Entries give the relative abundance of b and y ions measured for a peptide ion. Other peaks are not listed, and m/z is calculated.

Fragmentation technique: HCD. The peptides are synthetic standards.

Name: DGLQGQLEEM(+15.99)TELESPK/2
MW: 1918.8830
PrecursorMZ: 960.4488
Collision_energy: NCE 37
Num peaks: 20
147.113 25 y1
173.056 20 b2
244.166 93 y2
286.140 70 b3
331.198 100 y3
414.198 15 b4
460.240 32 y4
471.220 9 b5
540.250 4 y9++
573.324 41 y5
599.278 8 b6
702.367 21 y6
712.362 4 b7
803.415 22 y7
950.450 12 y8
1079.493 14 y9
1208.535 15 y10
1321.619 10 y11
1449.678 3 y12
1506.699 8 y13

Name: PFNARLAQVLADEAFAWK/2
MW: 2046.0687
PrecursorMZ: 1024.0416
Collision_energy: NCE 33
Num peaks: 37
147.113 30 y1
245.128 7 b2
333.192 100 y2
359.171 6 b3
404.229 52 y3
430.208 5 b4
499.283 35 b9++
551.298 30 y4
555.825 22 b10++
586.310 9 b5
591.343 13 b11++
622.335 18 y5
648.857 58 b12++
699.394 20 b6
713.378 57 b13++
748.896 43 b14++
751.377 23 y6
770.431 14 b7
822.431 9 b15++
857.949 10 b16++
866.404 8 y7
898.489 22 b8
901.981 2 y16++
937.441 11 y8
950.989 8 b17++
997.558 37 b9
1050.526 10 y9
1110.642 32 b10
1149.594 5 y10
1181.679 24 b11
1277.652 2 y11
1296.706 42 b12
1348.690 4 y12
1425.749 18 b13
1496.786 17 b14
1643.854 11 b15
1714.891 21 b16

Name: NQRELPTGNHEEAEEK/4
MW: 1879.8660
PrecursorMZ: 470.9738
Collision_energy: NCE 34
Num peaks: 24
147.113 51 y1
200.109 4 b3++
264.630 19 b4++
276.155 32 y2
399.210 18 b3
405.198 6 y3
414.186 31 y11+++
436.193 26 y7++
451.881 3 y12+++
469.220 22 b12+++
476.235 15 y4
493.215 11 y8++
521.725 20 y9++
528.253 100 b4
572.249 60 y10++
589.615 7 y15+++
605.278 22 y5
620.776 69 y11++
641.337 44 b5
734.320 21 y6
871.379 14 y7
985.422 8 y8
1042.444 13 y9
1143.491 9 y10

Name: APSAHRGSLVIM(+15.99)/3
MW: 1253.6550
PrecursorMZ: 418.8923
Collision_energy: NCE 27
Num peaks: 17
166.053 100 y1
169.097 7 b2
256.129 2 b3
279.137 21 y2
310.667 1 b6++
327.166 1 b4
382.694 8 b8++
439.236 62 b9++
464.225 1 b5
488.770 86 b10++
543.790 2 y10++
545.312 11 b11++
592.316 3 y11++
620.326 1 b6
764.380 2 b8
877.464 20 b9
976.532 37 b10

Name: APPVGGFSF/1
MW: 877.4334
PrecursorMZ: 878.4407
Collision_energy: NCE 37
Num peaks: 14
166.086 4 y1
169.097 100 b2
253.118 20 y2
266.150 71 b3
365.218 13 b4
400.187 2 y3
422.240 8 b5
479.261 8 b6
514.230 3 y5
613.298 3 y6
626.330 6 b7
710.351 26 y7
713.362 2 b8
807.404 72 y8

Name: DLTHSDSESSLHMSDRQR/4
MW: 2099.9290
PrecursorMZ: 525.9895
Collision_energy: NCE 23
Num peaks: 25
229.118 20 b2
230.143 4 y3++
310.484 9 y7+++
330.166 2 b3
348.179 4 y8+++
377.189 11 y9+++
396.693 8 y6++
406.200 42 y10+++
443.183 9 b8++
465.222 44 y7++
467.225 5 b4
478.225 10 y12+++
486.699 5 b9++
545.578 17 y14+++
565.280 31 y9++
591.264 43 y15+++
608.796 81 y10++
624.947 100 y16+++
669.284 11 b6
673.318 11 y11++
716.833 4 y12++
756.316 13 b7
817.863 13 y14++
821.836 5 b15++
885.358 17 b8

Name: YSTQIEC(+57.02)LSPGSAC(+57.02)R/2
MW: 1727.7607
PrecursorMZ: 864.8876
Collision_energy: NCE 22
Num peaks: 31
175.119 3 y1
251.103 3 b2
335.150 6 y2
352.150 1 b3
406.187 6 y3
480.209 13 b4
493.219 3 y4
504.223 1 y9++
550.240 3 y5
593.293 19 b5
625.287 1 y11++
647.293 100 y6
689.316 8 y12++
722.336 11 b6
734.325 62 y7
739.840 19 y13++
783.356 2 y14++
847.409 20 y8
882.366 7 b7
995.450 19 b8
1007.440 33 y9
1082.482 24 b9
1136.482 58 y10
1179.535 1 b10
1236.557 1 b11
1249.566 22 y11
1323.589 3 b12
1377.625 3 y12
1394.626 2 b13
1478.673 1 y13
1554.656 2 b14

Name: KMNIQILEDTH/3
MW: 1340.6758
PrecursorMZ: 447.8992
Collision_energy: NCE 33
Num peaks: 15
129.066 5 y2++
156.077 100 y1
244.138 1 b4++
251.101 5 y4++
257.124 24 y2
260.143 1 b2
307.643 2 y5++
308.168 2 b5++
374.186 9 b3
487.270 10 b4
501.194 19 y4
614.278 15 y5
615.328 8 b5
727.362 3 y6
728.412 5 b6